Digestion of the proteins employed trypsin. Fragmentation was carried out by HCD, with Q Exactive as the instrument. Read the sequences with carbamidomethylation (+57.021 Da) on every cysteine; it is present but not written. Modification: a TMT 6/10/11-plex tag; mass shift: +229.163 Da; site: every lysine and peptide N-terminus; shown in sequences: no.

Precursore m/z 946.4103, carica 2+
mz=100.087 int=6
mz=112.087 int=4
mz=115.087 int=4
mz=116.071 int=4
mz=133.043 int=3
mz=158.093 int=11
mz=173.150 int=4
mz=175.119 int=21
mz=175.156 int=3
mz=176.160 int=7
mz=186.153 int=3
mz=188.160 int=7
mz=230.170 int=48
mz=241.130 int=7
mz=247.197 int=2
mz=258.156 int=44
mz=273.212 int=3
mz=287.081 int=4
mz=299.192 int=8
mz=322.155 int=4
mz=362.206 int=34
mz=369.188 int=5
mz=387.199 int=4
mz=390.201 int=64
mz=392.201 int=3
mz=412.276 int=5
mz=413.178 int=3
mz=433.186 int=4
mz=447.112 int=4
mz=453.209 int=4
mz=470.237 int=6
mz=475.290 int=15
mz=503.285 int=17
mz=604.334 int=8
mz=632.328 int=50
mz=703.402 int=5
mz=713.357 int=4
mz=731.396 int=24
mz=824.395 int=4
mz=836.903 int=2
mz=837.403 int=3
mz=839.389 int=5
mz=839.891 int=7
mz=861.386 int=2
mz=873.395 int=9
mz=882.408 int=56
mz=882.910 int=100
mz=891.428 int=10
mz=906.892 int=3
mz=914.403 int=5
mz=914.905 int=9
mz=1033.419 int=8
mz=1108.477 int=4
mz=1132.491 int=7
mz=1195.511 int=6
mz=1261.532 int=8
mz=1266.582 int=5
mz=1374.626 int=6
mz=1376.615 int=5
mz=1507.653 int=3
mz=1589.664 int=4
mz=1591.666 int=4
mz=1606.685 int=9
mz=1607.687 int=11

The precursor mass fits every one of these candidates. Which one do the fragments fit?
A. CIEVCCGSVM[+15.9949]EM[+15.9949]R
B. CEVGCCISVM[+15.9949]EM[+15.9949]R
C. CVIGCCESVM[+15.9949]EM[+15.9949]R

A, sequence CIEVCCGSVM[+15.9949]EM[+15.9949]R. The b and y ions that match come to 9 for A, 5 for B and 5 for C.

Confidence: 0.99
Fragment assignments:
* 112.087 = imm. R-NH3
* 133.043 = imm. C(cam)
* 158.093 = y1-NH3
* 175.119 = y1
* 230.170 = cleaved tag
* 258.156 = y2-CH4SO
* 322.155 = y2
* 362.206 = a1
* 387.199 = y3-CH4SO
* 390.201 = b1
* 433.186 = y3-H2O
* 475.290 = a2
* 503.285 = b2
* 604.334 = a3
* 632.328 = b3
* 703.402 = a4
* 731.396 = b4
* 891.428 = b5
* 914.403 = parent-CH4SO^2+
* 914.905 = parent-CH4SO^2+ M+1
* 1108.477 = b7
* 1195.511 = b8